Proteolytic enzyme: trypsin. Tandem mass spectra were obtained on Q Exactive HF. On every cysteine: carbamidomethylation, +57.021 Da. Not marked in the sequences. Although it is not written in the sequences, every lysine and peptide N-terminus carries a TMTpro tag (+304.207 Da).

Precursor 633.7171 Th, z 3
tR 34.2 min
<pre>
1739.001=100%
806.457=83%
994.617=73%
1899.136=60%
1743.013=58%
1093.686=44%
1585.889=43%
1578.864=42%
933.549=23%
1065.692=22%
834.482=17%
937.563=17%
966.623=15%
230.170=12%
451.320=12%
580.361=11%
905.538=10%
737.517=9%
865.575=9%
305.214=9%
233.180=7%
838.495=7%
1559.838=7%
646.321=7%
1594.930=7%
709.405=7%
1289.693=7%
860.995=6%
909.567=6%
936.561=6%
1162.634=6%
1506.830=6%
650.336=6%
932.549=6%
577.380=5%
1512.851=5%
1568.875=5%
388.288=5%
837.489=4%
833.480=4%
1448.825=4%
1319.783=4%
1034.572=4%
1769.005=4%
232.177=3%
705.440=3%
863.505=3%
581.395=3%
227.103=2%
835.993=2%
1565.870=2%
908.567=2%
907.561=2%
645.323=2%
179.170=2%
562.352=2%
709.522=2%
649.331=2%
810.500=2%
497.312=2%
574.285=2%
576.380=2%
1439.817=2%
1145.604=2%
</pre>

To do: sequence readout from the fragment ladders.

The neutral mass is 1898.129 Da for the 3+ precursor at m/z 633.7171.

y series read C-terminus first; origin at water plus a proton (19.018):
y1 451.320: +432.302 = K(+304.21)
y2 580.361: +129.041 = E
y3 709.405: +129.044 = E
y4 806.457: +97.052 = P
y6 1034.572: +228.115 = maybe D + L/I, or E + V; order not shown
y7 1162.634: +128.062 = Q
Beyond the last y ion, up to the whole peptide (MH+): 736.50 = K(+304.21) with the terminal +304.21

We read the b series from the N-terminus, starting from a proton (1.007):
b1 737.517: +736.510 = K(+304.21) with the terminal +304.21
b2 865.575: +128.058 = Q
b3 994.617: +129.042 = E
b4 1093.686: +99.069 = V
b6 1319.783: +226.097 = maybe E + P; order not shown
b7 1448.825: +129.042 = E
Last b -> MH+ - H2O (whole peptide): 432.30 = K(+304.21)

Answer: the peptide is KQEVPEEK, with calculated mass 1898.129 Da.

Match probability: 99%
Annotation: {"451.320": "y(1)", "580.361": "y(2)", "709.405": "y(3)", "806.457": "y(4)", "1034.572": "y(6)", "1162.634": "y(7)", "737.517": "b(1)", "865.575": "b(2)", "994.617": "b(3)", "1093.686": "b(4)", "1319.783": "b(6)", "1448.825": "b(7)", "562.352": "y(2)-H2O", "1145.604": "y(7)-NH3", "709.522": "a(1)", "966.623": "a(3)", "1065.692": "a(4)", "1899.136": "parent", "305.214": "tag ion"}